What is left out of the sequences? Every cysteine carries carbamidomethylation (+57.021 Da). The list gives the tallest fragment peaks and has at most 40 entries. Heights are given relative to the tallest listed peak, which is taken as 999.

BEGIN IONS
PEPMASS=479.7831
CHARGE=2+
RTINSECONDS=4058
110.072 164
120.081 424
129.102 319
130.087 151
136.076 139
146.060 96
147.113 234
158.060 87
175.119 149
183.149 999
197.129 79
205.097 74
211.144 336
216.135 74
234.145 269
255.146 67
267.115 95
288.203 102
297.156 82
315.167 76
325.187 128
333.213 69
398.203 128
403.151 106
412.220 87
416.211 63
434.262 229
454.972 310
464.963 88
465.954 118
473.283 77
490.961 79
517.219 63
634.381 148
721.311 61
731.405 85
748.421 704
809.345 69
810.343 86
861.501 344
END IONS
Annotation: 147.113 = y1; 234.145 = y2; 333.213 = y3; 434.262 = y4; 634.381 = y6; 748.421 = y7; 861.501 = y8; 211.144 = b2; 325.187 = b3; 412.220 = b4; 129.102 = y1-H2O; 130.087 = y1-NH3; 216.135 = y2-H2O; 183.149 = a2; 297.156 = internal LNS-H2O; 315.167 = internal LNS; 416.211 = internal NSIT
Suggested sequence: PLNSITVSK
Probability: 0.99
Theoretical neutral mass: 957.5495 Da; Cleavages seen: 8 of 8; Protein: Rho GTPase-activating protein SYDE2 (SYDE2, Q5VT97); Observed mass: 957.552 Da; Residues the ladder does not order: none

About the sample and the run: Biological source: Homo sapiens. Experimental condition: strain: HEK293T; material: cells; method: Q Exactive, data-dependent MS/MS. Proteins were cut into peptides with trypsin. Peptide fragmentation: HCD.